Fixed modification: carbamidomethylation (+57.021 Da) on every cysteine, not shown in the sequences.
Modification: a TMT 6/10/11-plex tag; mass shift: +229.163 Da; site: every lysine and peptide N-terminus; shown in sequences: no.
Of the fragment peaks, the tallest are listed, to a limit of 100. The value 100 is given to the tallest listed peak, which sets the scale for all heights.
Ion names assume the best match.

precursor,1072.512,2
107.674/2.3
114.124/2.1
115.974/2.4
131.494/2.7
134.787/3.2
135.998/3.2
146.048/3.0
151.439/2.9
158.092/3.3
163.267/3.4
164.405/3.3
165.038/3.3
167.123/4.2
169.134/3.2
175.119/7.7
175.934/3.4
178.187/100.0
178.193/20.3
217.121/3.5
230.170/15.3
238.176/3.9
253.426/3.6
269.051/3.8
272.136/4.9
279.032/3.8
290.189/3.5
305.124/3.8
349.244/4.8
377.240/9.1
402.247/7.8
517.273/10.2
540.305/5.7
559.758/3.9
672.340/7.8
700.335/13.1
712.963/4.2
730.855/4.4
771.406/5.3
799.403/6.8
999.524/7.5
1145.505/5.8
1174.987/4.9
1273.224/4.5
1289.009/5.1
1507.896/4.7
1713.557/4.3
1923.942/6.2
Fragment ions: 158.09 = y1-NH3 | 175.12 = y1 | 230.17 = whole tag | 272.14 = y2-NH3 | 349.24 = a1 | 377.24 = b1 | 402.25 = y3 | 517.27 = y4 | 540.31 = b2 | 672.34 = a3 | 700.34 = b3 | 771.41 = a4 | 799.40 = b4 | 999.52 = b6 | 1145.51 = y10
Candidate peptides:
1. FYCVLSPEASEDDLNR, high
Mods: only the fixed ones | Elemental formula: C90[13C]4H143N22[15N]O32S | Monoisotopic mass: 2143.0095 Da | Bonds covered: 8 of 15 | From protein: E3 ubiquitin-protein ligase UBR4 (UBR4, Q5T4S7) | Protein positions: 932-947 | Residues whose order the peaks leave open: L5-S6, P7-D12, L14-N15

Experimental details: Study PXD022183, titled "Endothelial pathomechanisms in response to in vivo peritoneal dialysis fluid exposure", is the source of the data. Taxon: Homo sapiens. Protease for the digest: trypsin. Which instrument and fragmentation? Q Exactive and HCD.